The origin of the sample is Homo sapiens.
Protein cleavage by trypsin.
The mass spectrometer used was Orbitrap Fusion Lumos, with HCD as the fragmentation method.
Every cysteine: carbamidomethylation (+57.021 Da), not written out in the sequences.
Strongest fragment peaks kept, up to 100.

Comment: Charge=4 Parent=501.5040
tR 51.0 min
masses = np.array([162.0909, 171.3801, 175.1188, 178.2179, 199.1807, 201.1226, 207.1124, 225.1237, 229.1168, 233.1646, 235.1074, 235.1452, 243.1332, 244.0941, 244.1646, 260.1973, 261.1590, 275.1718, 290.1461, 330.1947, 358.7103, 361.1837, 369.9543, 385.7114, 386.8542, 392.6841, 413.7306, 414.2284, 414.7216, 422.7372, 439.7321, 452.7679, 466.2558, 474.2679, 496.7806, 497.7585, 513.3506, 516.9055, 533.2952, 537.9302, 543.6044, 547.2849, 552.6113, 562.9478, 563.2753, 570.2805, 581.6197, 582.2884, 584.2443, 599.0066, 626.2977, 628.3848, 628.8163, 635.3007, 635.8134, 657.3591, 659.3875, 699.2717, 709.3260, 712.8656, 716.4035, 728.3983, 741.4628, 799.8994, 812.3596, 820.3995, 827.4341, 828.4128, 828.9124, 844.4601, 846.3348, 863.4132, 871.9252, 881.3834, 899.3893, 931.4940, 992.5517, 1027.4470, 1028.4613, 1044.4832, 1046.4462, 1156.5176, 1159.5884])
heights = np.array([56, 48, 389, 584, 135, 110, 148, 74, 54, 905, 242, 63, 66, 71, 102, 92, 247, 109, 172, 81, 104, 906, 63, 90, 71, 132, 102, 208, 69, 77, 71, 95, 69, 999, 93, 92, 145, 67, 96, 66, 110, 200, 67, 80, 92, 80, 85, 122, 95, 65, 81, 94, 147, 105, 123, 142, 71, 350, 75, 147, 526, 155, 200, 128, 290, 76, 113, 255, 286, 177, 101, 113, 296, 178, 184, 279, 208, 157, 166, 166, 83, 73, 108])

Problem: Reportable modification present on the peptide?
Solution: Yes, this peptide carries a diglycine remnant of ubiquitin on K13.

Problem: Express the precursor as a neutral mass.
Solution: 2001.987 Da, which is the difference m/z − 1.00728 multiplied by 4.

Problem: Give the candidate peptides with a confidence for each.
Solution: IFSGSSHQDLSQK(gg)IADR [secure]

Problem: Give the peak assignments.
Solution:
175.1188: y1
201.1226: int(LS)
207.1124: int(FS-CO)
229.1168: int(DL)
233.1646: a2
235.1074: int(FS)
244.0941: int(QD)
261.1590: b2
290.1461: y2
358.7103: y5++
361.1837: y3
413.7306: y6-H2O++
414.2284: y6-NH3++
422.7372: y6++
466.2558: y7++
474.2679: y4
552.6113: y14+++
581.6197: y15+++
635.3007: b12-H2O++
635.8134: y10-NH3++
712.8656: y11++
716.4035: y5
799.8994: y13++
827.4341: y6-NH3
828.4128: y14++
828.9124: y14++ 13C
844.4601: y6
863.4132: y15-NH3++
871.9252: y15++
931.4940: y7
1159.5884: y9

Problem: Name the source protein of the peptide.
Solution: Ribose-phosphate pyrophosphokinase 1 (PRPS1, P60891), residues 6 to 22 (not unique: other genes encoding it, 1).

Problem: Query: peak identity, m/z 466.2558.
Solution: The peak at m/z 466.2558 is y7++: the last 7 residues (SQKIADR), charge 2+.